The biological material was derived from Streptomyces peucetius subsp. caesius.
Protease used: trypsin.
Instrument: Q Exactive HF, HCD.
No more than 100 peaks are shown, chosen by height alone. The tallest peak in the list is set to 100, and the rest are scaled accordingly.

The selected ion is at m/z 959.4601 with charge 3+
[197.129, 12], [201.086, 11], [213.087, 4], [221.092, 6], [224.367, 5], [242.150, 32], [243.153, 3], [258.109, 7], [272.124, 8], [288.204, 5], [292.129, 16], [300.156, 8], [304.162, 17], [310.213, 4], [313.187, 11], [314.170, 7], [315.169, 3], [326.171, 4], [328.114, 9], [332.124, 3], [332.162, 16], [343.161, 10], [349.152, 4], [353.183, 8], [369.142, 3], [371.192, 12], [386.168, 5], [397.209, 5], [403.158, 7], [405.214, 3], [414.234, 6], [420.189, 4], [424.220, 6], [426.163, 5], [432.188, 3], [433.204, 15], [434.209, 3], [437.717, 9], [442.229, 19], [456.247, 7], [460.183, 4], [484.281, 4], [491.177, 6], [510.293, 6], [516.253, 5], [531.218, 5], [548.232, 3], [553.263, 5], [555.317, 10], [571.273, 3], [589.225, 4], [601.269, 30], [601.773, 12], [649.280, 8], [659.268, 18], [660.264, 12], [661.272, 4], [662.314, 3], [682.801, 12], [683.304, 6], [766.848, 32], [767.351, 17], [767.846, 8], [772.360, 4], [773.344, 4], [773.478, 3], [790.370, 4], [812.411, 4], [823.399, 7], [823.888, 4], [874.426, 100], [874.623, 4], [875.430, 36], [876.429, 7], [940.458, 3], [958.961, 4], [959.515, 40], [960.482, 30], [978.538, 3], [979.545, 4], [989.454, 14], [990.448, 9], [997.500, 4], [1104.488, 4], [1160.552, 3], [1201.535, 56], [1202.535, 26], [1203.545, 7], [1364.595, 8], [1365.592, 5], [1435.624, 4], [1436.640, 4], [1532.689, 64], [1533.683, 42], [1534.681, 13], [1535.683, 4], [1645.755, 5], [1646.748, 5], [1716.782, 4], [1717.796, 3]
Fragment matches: 874.426 [y7]; 1532.689 [y13]; 1201.535 [y10]; 1533.683 [y13 M+1]; 875.430 [y7 M+1]; 766.848 [y13++]; 242.150 [b3]; 601.269 [y10++]; 1202.535 [y10 M+1]; 442.229 [b5]; 659.268 [internal PAYPDD]; 304.162 [y2]; 767.351 [y13++ M+1]; 292.129 [internal GYA]; 332.162 [internal PAY]; 433.204 [y3]; 989.454 [y8]; 1534.681 [y13 M+2]; 601.773 [y10++ M+1]; 682.801 [y11++]; 371.192 [internal ELQ]; 201.086 [internal AE]; 313.187 [b4]; 555.317 [b6]; 328.114 [internal PDD]; 437.717 [y7++]; 300.156 [internal VAE]; 767.846 [y13++ M+2]; 649.280 [y5]; 353.183 [internal ELQ-H2O]; 1364.595 [y11]; 823.399 [y14++]; 1203.545 [y10 M+2]; 314.170 [internal AEL]; 876.429 [y7 M+2]; 258.109 [internal QE]; 424.220 [b5-H2O]; 683.304 [y11++ M+1]; 221.092 [internal GY]; 414.234 [a5]; 491.177 [internal YPDD]; 1365.592 [y11 M+1]; 386.168 [internal QEQ]; 1646.748 [y14 M+1]; 553.263 [internal PDDPK]; 1645.755 [y14]; 1435.624 [y12]; 1104.488 [y9]; 349.152 [internal QGY]; 420.189 [internal QGYA]; 812.411 [b8]; 1535.683 [y13 M+3]; 997.500 [b10]; 213.087 [internal PD]; 1436.640 [y12 M+1]; 243.153 [b3 M+1]; 548.232 [y4]; 405.214 [internal GYAL]; 434.209 [y3 M+1]; 571.273 [internal PKTDE]; 1160.552 [b11]
First choice: AAVAELQEQGYALPAYPDDPKTDEER
Estimated probability: 0.99
Elemental formula: C125H190N32O46; Precursor mass error: +2.5 ppm; Cleavages seen: 19 of 25; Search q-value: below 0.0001; Residues the ladder does not order: A1-V3, Q7-E8, Q9-G10, P20-K21, E25-R26